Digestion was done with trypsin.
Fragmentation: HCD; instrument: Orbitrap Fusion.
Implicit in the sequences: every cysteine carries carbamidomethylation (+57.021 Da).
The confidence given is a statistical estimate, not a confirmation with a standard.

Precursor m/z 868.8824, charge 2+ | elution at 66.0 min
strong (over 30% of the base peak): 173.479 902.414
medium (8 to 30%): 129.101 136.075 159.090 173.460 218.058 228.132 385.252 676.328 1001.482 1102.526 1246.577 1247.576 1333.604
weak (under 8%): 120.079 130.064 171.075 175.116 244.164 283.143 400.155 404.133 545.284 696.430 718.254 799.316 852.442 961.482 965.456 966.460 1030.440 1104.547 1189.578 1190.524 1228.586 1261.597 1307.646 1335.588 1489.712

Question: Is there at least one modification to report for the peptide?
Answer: No modifications to list.

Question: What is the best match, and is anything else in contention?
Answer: GCWSGSTVPEMCPIR
Conf.: high

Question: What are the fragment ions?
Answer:
159.090,immonium W
175.116,y1
218.058,b2
385.252,y3
404.133,b3
545.284,y4
676.328,y5
718.254,b7-H2O
902.414,y7
1001.482,y8
1102.526,y9
1189.578,y10
1228.586,y11-H2O
1246.577,y11
1247.576,y11 13C
1333.604,y12

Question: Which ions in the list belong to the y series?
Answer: y1, y3, y4, y5, y7, y8, y9, y10, y11 and y12.

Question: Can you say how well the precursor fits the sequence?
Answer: The m/z calculates to 868.8813, so the error is +1.3 ppm.

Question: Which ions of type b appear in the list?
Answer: b2 and b3.